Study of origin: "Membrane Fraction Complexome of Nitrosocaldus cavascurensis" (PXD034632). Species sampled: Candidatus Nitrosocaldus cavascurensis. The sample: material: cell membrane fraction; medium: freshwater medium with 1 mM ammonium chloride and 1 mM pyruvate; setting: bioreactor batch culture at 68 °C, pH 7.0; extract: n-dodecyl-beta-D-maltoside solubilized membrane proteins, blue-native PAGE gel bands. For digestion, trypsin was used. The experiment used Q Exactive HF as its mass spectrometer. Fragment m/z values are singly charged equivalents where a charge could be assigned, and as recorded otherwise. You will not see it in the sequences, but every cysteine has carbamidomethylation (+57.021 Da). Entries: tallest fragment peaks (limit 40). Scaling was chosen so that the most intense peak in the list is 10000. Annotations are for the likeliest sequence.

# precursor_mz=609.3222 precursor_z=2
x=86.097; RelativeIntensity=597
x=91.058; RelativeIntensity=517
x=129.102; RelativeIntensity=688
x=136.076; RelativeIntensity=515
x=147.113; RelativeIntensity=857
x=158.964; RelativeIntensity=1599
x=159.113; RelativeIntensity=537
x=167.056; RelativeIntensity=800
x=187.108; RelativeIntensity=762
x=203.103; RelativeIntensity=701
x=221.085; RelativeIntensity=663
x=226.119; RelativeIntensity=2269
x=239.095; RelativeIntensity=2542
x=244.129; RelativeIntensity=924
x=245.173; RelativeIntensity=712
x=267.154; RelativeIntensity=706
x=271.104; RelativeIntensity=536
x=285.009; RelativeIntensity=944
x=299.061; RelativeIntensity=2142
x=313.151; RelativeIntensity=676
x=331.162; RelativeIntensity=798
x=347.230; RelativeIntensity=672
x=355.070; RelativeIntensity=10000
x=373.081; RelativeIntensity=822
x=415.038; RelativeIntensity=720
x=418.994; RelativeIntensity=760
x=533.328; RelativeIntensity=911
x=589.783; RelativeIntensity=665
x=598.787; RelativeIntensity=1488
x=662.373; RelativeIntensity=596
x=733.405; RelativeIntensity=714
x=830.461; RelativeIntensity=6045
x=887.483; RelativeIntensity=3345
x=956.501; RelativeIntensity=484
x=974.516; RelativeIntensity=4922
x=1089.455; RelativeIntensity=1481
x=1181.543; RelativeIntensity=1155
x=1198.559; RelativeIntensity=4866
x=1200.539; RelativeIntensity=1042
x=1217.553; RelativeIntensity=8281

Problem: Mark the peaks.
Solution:
immonium L/I	86.10
y1-H2O	129.10
y1	147.11
b3-H2O	226.12
b3	244.13
b4-H2O	313.15
b4	331.16
y3	347.23
y5	533.33
y6	662.37
y7	733.41
y8	830.46
y9	887.48
y10-H2O	956.50
y10	974.52

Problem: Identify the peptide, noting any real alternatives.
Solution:
- GSVSGPAESVSIK	confident

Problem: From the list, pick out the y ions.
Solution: y1, y3, y5, y6, y7, y8, y9 and y10.

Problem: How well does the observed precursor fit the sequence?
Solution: Taking 609.3222 as the calculated m/z, the error equals -0.1 ppm.

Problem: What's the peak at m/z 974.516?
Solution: m/z: 974.516 | Ion: y10 | Description: the last 10 residues (SGPAESVSIK), charge 1+

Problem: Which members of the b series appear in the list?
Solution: b3 and b4.